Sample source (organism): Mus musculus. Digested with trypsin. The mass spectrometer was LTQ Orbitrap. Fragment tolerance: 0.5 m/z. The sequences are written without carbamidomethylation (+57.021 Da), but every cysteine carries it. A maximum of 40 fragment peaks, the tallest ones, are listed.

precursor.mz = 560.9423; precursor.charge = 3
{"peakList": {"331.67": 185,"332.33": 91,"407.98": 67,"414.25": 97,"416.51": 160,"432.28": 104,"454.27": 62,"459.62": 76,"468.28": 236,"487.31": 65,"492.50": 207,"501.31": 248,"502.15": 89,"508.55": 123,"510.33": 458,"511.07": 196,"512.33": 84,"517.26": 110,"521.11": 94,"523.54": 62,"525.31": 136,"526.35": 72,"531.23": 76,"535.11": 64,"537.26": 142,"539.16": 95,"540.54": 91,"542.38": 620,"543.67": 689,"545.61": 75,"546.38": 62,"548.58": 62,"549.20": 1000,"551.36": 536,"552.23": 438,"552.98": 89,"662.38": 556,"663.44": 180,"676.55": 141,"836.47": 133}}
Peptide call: KRDSEAGSSTPTTSTR
Posterior probability: 90%
Elemental formula: C65H113N23O29
Calculated mass: 1679.8075 Da
Explained intensity: 24%
Stretches of unproven order: K1-S4, E5-S8, P11-R16
Annotation: y6 (662.38) | y6²⁺ (331.67) | b4 (487.31) | b8²⁺ (416.51) | b9²⁺ (459.62) | b10²⁺ (510.33) | b10-H2O²⁺ (501.31) | y6+i (663.44)